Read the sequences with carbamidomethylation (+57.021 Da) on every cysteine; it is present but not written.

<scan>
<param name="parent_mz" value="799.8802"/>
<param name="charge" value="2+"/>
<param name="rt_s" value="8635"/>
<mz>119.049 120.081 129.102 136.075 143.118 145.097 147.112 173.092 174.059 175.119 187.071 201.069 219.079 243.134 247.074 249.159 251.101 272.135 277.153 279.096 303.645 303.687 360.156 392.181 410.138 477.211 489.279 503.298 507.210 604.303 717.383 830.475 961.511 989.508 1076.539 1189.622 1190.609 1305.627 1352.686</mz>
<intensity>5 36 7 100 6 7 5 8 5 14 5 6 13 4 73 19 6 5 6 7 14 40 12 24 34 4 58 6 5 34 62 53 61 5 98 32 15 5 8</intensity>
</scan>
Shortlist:
1. MDYLDMLIDSLNR, high, 99%
Calculated mass: 1597.7480 Da
Share of listed intensity explained: 80%
Bond coverage: 9 of 12
Protein's organism: Streptococcus mutans
Order not shown by the fragments: M1-D2, S10-N12
Interpreted peaks:
175.119 → y_1
489.279 → y_4
604.303 → y_5
717.383 → y_6
830.475 → y_7
961.511 → y_8
1076.539 → y_9
1189.622 → y_10
1352.686 → y_11
247.074 → b_2
410.138 → b_3
272.135 → y_2-NH3
219.079 → a_2
249.159 → int(YL-CO)
251.101 → int(DY-CO)
277.153 → int(YL)
279.096 → int(DY)
360.156 → int(LDM)
392.181 → int(DYL)
507.210 → int(DYLD)
136.075 → immonium Y

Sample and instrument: The sample originates from Streptococcus mutans serotype C. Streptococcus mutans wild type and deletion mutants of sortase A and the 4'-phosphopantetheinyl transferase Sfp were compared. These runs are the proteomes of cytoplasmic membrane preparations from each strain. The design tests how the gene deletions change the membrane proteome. Recorded for this sample: material: cytoplasmic membrane; medium: Terleckyj defined medium; genotype: wild type. Proteins were subjected to digestion with trypsin. Data were collected on Q Exactive HF.